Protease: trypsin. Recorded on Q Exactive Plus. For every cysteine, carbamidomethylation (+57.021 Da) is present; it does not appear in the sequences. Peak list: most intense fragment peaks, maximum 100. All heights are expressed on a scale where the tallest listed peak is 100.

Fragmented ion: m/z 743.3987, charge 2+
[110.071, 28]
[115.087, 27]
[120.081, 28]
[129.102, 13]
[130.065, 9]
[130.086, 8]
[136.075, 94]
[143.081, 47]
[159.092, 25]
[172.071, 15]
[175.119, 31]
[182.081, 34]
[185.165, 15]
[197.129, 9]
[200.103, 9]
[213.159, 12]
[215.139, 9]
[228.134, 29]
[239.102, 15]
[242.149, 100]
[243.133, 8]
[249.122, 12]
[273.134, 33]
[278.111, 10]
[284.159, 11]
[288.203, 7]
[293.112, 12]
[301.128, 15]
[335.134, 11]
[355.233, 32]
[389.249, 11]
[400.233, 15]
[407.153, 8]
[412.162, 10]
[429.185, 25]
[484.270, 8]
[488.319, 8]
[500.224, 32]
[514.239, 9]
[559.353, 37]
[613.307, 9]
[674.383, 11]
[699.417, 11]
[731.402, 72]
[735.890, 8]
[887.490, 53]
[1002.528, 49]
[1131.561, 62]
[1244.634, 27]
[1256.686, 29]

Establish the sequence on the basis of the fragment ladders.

Converting the precursor at m/z 743.3987 (2+) to neutral mass gives 1484.783 Da.

For the y series, read from the C-terminus and start from water plus a proton (19.018):
y1 175.119: +156.101 = R
y3 389.249: +214.130 = a mass that would fit L/I + T
y4 488.319: +99.070 = V
y5 559.353: +71.034 = A
y6 674.383: +115.030 = D
y7 731.402: +57.019 = G
y? 887.490: +156.088 = a mass that would fit R, or G + V
y? 1002.528: +115.038 = D
y? 1131.561: +129.033 = E
y? 1244.634: +113.073 = L/I
MH+ exceeds the last y ion by 241.16, corresponding to a mass that would fit L/I + Q

b ladder, read from the N-terminal end, beginning with a proton (1.007):
b? 143.081: +142.074 = possibly A + A
b? 242.149: +99.068 = V
b? 355.233: +113.084 = L/I
b? 484.270: +129.037 = E

What the steps support is <gap 142.074>VLED<gap 156.088>GDAV<gap 214.130>R; they leave the rest open. Read L as L or I.

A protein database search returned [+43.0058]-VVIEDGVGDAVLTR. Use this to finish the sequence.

142.074 Da is [+43.0058]-V, whose residues add up to 142.074.
156.088 Da is GV, whose residues add up to 156.090.
214.130 Da is LT, whose residues add up to 214.132.
Its calculated mass is 1484.783 Da, and the precursor gives 1484.783.

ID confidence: fairly high, 90%
Peak identities: 242.15 [b2], 731.40 [y7], 1131.56 [y11], 887.49 [y9], 1002.53 [y10], 143.08 [b1], 559.35 [y5], 355.23 [b3], 175.12 [y1], 1244.63 [y12], 115.09 [a1], 185.17 [internal VI-CO], 213.16 [internal VI], 389.25 [y3], 674.38 [y6], 197.13 [internal LT-H2O], 215.14 [internal LT], 488.32 [y4], 484.27 [b4], 243.13 [internal IE]